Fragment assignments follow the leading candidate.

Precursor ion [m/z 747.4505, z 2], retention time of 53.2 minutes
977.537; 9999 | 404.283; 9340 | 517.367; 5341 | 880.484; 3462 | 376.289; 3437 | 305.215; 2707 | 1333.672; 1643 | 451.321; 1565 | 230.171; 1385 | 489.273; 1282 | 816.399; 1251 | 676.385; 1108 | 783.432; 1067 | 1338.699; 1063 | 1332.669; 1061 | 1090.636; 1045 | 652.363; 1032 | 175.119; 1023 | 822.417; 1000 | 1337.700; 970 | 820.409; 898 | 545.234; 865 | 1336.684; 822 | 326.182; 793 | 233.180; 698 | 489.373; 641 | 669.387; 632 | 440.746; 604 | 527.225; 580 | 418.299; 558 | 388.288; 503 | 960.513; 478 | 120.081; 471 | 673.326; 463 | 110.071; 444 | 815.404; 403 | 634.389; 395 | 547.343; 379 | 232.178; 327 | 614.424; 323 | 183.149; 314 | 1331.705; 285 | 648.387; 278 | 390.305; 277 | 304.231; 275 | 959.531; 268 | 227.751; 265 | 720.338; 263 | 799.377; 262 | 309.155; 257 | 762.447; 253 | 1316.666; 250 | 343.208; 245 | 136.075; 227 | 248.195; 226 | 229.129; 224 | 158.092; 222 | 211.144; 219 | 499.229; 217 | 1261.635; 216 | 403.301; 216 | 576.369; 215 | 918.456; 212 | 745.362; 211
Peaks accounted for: y5 977.537, b1 404.283, b2 517.367, y4 880.484, a1 376.289, tag ion 305.215, y1 451.321, y5(2+) 489.273, y3 783.432, y2-NH3 652.363, a2 489.373, y2 669.387, y4(2+) 440.746, int PPNW[Dioxidation] 527.225, y5-NH3 960.513, b3 614.424, int LP-CO 183.149, int PPN 309.155, int LP 211.144
Assignment: [TMTpro]-VLPPNW[Dioxidation]K[TMTpro] (strong, 90%)
Formula: C58[13C]14H114N12[15N]4O17
Calculated mass: 1492.8899 Da
Error: -2.3 ppm
Intensity explained: 64%

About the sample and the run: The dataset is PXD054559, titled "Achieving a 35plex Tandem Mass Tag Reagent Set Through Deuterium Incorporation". The sample comes from Homo sapiens. Recorded for this sample: material: cells. The proteins had been digested by trypsin. The peptide ions were fragmented by HCD.